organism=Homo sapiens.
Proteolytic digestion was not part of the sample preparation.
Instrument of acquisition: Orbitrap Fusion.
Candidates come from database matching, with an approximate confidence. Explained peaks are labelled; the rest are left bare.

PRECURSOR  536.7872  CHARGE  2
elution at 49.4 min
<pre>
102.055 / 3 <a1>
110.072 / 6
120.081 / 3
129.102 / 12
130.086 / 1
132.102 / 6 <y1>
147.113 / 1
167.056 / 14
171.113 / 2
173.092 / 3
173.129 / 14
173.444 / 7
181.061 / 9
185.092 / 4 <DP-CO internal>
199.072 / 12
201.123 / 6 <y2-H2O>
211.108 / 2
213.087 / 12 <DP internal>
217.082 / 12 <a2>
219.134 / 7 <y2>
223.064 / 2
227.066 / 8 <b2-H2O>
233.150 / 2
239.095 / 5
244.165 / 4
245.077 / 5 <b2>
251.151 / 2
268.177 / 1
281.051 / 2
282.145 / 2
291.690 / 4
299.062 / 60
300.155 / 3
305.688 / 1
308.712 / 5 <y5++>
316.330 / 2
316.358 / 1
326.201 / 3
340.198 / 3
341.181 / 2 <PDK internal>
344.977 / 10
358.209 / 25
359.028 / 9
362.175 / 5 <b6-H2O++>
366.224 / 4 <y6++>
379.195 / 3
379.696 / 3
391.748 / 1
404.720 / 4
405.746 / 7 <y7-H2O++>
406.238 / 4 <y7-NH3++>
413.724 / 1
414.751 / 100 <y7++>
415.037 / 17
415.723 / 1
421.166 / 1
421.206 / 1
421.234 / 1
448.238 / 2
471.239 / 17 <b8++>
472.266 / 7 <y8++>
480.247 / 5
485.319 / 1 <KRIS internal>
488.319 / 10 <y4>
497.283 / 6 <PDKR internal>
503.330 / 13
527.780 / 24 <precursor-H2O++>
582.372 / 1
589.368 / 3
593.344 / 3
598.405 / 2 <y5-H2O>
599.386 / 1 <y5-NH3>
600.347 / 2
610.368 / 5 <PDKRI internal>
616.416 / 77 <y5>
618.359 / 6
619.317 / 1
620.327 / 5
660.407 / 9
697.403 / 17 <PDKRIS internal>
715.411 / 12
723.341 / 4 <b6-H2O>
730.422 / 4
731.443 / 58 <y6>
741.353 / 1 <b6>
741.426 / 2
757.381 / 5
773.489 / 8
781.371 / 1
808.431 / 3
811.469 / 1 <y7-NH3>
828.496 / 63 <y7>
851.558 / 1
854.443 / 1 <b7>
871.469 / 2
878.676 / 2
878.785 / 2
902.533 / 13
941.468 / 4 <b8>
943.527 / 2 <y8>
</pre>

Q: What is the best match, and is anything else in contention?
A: EDPDKRISI (confidence 99%)

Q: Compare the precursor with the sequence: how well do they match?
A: The mass error is +3.5 ppm, as the calculated m/z is 536.7853.

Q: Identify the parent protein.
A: Histone deacetylase 2 (HDAC2, Q92769), residues 400 to 408.